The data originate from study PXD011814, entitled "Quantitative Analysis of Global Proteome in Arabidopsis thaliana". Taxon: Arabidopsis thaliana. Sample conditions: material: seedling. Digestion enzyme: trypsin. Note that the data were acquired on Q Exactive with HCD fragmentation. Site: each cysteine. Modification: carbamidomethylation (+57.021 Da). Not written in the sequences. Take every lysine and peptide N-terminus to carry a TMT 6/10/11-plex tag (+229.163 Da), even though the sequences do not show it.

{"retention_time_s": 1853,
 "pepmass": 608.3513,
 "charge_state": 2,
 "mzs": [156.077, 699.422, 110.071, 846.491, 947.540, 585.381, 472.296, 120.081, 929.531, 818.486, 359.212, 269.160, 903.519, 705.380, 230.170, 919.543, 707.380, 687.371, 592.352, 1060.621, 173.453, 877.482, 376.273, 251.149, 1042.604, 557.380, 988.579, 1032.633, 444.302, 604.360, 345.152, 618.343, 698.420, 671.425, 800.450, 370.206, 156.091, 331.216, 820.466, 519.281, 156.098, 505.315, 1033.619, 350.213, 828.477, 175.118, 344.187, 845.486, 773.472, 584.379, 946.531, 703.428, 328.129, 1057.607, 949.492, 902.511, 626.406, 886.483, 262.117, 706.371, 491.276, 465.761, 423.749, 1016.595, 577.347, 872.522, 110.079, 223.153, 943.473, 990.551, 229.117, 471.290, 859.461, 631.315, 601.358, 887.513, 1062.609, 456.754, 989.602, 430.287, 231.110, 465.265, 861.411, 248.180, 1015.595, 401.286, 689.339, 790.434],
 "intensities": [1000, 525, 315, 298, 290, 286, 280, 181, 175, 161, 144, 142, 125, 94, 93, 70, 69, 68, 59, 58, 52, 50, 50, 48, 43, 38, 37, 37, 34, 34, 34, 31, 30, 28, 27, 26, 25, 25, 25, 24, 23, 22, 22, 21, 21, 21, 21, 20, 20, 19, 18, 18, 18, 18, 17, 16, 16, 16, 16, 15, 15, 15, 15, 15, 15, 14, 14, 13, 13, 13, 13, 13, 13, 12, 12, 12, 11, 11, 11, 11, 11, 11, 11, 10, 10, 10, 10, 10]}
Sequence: ELINFTLH (prob. 99%)
PTMs: only the fixed ones
Chemical formula: C54[13C]4H91N12[15N]O15
Monoisotopic mass: 1214.6862 Da
Bond coverage: 7 of 7
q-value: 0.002
Observed mass: 1214.688 Da
Cleavage: one end was not made by the enzyme
Residues the ladder does not order: none
Fragment assignments: y1 at 156.077, y2 at 269.160, y3 at 370.206, y5 at 631.315, b1 at 359.212, b2 at 472.296, b3 at 585.381, b4 at 699.422, b5 at 846.491, b6 at 947.540, b7 at 1060.621, y2-18 at 251.149, b5-18 at 828.477, b6-18 at 929.531, b7-18 at 1042.604, a1 at 331.216, a2 at 444.302, a3 at 557.380, a4 at 671.425, a6 at 919.543, a7 at 1032.633, internal-NF at 262.117, Imm-H at 110.071, Imm-F at 120.081, cleaved tag at 230.170